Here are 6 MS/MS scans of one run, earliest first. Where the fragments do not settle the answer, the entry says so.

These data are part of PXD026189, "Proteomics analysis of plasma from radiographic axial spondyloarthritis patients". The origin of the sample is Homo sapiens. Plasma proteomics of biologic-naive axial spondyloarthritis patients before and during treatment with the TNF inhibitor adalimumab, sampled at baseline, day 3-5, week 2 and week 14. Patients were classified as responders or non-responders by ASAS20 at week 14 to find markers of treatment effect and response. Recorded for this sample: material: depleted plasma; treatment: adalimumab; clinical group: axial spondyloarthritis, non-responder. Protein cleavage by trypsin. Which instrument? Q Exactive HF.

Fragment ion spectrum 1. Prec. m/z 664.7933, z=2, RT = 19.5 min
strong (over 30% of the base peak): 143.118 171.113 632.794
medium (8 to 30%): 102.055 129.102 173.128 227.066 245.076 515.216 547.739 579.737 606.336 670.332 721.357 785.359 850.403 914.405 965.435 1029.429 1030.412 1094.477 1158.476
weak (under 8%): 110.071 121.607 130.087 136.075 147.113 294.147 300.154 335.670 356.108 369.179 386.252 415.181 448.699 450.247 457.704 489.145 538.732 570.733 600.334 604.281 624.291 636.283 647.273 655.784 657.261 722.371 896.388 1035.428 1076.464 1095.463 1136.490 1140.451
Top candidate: GLQ(deam)DEDGYRM(ox)K - 0.99
Explained peaks: 143.118 is a2; 171.113 is b2; 632.794 is precursor-CH4SO(2+); 670.332 is y5; 1029.429 is y8; 965.435 is y8-CH4SO; 785.359 is y6; 850.403 is y7-CH4SO; 606.336 is y5-CH4SO; 1094.477 is y9-CH4SO; 914.405 is y7; 245.076 is Q(deam)D internal; 579.737 is y9(2+); 721.357 is y6-CH4SO; 129.102 is y1-H2O; 102.055 is imm. E; 1158.476 is y9; 515.216 is y8(2+); 547.739 is y9-CH4SO(2+); 457.704 is y7(2+); 570.733 is y9-H2O(2+); 415.181 is b4; 147.113 is y1; 450.247 is y3; 655.784 is precursor-H2O(2+); 300.154 is b3; 1140.451 is y9-H2O; 604.281 is y10-CH4SO(2+); 1035.428 is b9; 294.147 is y2; 896.388 is y7-H2O; 636.283 is y10(2+); 489.145 is Q(deam)DED internal; 130.087 is y1-NH3; 136.075 is imm. Y; 335.670 is y5(2+); 386.252 is y3-CH4SO; 448.699 is y7-H2O(2+)

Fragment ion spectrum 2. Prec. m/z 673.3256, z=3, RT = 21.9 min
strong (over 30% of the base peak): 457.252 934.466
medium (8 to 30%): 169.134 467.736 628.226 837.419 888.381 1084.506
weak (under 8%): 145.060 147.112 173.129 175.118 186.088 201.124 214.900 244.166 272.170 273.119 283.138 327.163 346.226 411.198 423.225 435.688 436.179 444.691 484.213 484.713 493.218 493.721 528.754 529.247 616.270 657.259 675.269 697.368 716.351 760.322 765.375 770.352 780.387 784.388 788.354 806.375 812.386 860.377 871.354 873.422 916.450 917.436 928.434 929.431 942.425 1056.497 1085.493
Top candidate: SGQSEDRQPVPGQQM(diox)TLK - 0.85
Species: Homo sapiens
Explained peaks: 934.466 is y8; 888.381 is b8; 1084.506 is b10; 467.736 is y8(2+); 837.419 is y7; 760.322 is b7; 444.691 is b8(2+); 873.422 is y15(2+); 145.060 is b2; 435.688 is b8-H2O(2+); 871.354 is b8-NH3; 917.436 is y8-NH3; 928.434 is y16-H2O(2+); 273.119 is b3; 484.713 is b9-NH3(2+); 780.387 is y6; 916.450 is y8-H2O; 411.198 is PGQQ internal; 436.179 is b8-NH3(2+); 283.138 is PGQ internal; 493.218 is b9(2+); 484.213 is b9-H2O(2+); 186.088 is GQ internal; 147.112 is y1

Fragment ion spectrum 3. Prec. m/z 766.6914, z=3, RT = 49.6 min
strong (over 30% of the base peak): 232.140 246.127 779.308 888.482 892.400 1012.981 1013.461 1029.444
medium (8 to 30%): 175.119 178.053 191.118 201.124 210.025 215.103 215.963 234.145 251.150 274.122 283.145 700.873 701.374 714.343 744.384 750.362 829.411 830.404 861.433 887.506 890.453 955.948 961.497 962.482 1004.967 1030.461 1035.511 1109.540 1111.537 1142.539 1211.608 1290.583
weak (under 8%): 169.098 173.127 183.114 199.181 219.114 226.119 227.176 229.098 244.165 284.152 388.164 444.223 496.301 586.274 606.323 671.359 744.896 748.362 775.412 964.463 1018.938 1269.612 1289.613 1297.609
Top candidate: C(cam)LNNQQ(deam)LHFLHIGSC(cam)QDGR - 0.40; or C(cam)LNNQ(deam)QLHFLHIGSC(cam)QDGR - 0.40; or C(cam)LNN(deam)QQLHFLHIGSC(cam)QDGR - 0.20
Species: Homo sapiens
Explained peaks for the leading candidate: 246.127 is a2; 779.308 is y7; 232.140 is y2; 892.400 is y8; 1012.981 is y17(2+); 1029.444 is y9; 1142.539 is y10; 251.150 is LH internal; 175.119 is y1; 274.122 is b2; 955.948 is y16(2+); 388.164 is b3; 1289.613 is y11; 1269.612 is b10

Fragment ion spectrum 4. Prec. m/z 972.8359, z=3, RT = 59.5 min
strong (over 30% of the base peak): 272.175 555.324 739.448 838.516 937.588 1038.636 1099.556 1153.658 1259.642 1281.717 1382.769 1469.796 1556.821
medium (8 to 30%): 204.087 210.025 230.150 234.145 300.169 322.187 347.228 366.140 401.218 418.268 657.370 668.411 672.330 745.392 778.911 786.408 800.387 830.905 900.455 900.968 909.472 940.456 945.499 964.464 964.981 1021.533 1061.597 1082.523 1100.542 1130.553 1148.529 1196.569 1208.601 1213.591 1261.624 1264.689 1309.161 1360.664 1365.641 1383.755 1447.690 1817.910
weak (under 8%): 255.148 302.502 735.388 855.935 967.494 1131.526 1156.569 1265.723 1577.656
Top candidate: WITKQQ(deam)NAQGGFSSTQDTVVALHALSK - 0.75; or WITKQQN(deam)AQGGFSSTQDTVVALHALSK - 0.20
Species: Homo sapiens
Explained peaks for the leading candidate: 838.516 is y8; 1153.658 is y11; 739.448 is y7; 272.175 is a2; 555.324 is y5; 1038.636 is y10; 937.588 is y9; 1281.717 is y12; 1556.821 is y15; 1099.556 is b9; 1382.769 is y13; 1469.796 is y14; 668.411 is y6; 300.169 is b2; 418.268 is y4; 234.145 is y2; 1360.664 is b12; 900.968 is y18-NH3(2+); 1264.689 is y12-NH3; 230.150 is TK internal; 900.455 is b7; 347.228 is y3; 1309.161 is y25(2+); 909.472 is y18(2+); 786.408 is b6; 1213.591 is b11; 1082.523 is b9-NH3; 657.370 is b5; 1817.910 is y18; 401.218 is b3; 1447.690 is b13; 1130.553 is y22(2+); 778.911 is y15(2+); 964.981 is y19-NH3(2+); 672.330 is b12-NH3(2+); 322.187 is ALH internal; 1196.569 is b11-NH3; 735.388 is y14(2+); 1156.569 is b10

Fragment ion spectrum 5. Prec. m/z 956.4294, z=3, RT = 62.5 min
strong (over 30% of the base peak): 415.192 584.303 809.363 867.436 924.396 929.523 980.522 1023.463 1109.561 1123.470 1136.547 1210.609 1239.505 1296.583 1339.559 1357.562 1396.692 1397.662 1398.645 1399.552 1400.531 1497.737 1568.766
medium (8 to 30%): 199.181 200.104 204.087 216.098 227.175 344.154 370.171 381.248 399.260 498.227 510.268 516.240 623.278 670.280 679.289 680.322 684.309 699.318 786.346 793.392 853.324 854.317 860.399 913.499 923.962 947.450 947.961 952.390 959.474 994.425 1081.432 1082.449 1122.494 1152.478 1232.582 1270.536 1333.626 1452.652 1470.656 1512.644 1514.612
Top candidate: ADVQ(deam)AHGEGQEFSITC(cam)LVDEEEM(ox)KK - 0.80; or ADVQAHGEGQ(deam)EFSITC(cam)LVDEEEM(ox)KK - 0.10
Species: Homo sapiens
Explained peaks for the leading candidate: 924.396 is y7; 1023.463 is y8; 1398.645 is y24(2+); 1123.470 is b11; 1339.559 is b13-H2O; 809.363 is y6; 1296.583 is y10; 1136.547 is y9; 1357.562 is b13; 1333.626 is y11-CH4SO; 1270.536 is b12; 670.280 is b13-H2O(2+); 959.474 is y8-CH4SO; 860.399 is y7-CH4SO; 679.289 is b13(2+); 994.425 is b10; 680.322 is y5; 786.346 is b15(2+); 1232.582 is y10-CH4SO; 699.318 is y11(2+); 623.278 is b6; 1470.656 is b14; 1452.652 is b14-H2O

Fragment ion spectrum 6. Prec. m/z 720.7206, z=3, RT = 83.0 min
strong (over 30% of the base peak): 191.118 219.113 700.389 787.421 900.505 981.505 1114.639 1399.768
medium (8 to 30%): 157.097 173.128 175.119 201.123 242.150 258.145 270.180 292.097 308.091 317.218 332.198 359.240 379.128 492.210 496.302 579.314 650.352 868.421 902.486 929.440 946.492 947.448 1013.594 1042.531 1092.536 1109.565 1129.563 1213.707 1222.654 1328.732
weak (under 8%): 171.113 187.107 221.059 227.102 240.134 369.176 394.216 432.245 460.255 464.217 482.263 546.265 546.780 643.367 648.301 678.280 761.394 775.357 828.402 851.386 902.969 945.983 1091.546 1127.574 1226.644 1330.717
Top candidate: VGLSGM(diox)AIADVTLLSGFHALR - 0.85
Explained peaks: 787.421 is y7; 900.505 is y8; 700.389 is y6; 1114.639 is y10; 1399.768 is y13; 1013.594 is y9; 1328.732 is y12; 379.128 is SGM(diox)A internal; 496.302 is y4; 1213.707 is y11; 308.091 is SGM(diox) internal; 947.448 is b10; 946.492 is y18(2+)+i; 292.097 is GM(diox)A internal; 902.486 is y17(2+); 201.123 is LS internal; 1129.563 is b12-H2O; 359.240 is y3; 157.097 is b2; 175.119 is y1; 258.145 is GLS internal; 929.440 is b10-H2O; 270.180 is b3; 173.128 is LS-CO internal; 643.367 is y5; 171.113 is GL internal; 945.983 is y18(2+); 240.134 is GLS-H2O internal; 648.301 is b7; 221.059 is GM(diox) internal; 394.216 is y7(2+); 761.394 is b8